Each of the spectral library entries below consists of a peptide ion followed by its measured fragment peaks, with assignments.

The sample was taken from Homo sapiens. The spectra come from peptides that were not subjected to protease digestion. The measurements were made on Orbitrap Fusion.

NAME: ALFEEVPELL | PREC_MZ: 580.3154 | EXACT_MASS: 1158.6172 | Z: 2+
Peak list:
120.08 (21) <Imm-F>,
126.29 (2),
129.05 (2),
132.10 (12) <y1>,
133.09 (2),
134.81 (2),
136.08 (11),
141.35 (2),
157.13 (24) <a2>,
173.48 (9),
173.49 (9),
184.07 (4),
185.13 (8) <b2>,
197.16 (3),
227.10 (14),
230.92 (3),
245.19 (6) <y2>,
259.09 (3),
277.12 (7),
279.17 (7),
332.20 (6) <b3>,
340.19 (9) <PEL internal>,
406.16 (11) <FEE internal>,
432.01 (3),
461.24 (4) <b4>,
471.28 (11) <y4>,
512.52 (4),
513.31 (8),
590.28 (7) <b5>,
661.35 (7) <a6>,
669.29 (16),
689.35 (5) <b6>,
710.33 (7),
725.38 (26),
740.35 (6),
768.35 (17),
812.42 (44),
842.90 (4),
853.44 (29),
862.40 (13),
881.44 (14),
975.48 (100),
1000.51 (22),
1028.51 (8)
$$$$
Confidence in the match: confident, 99%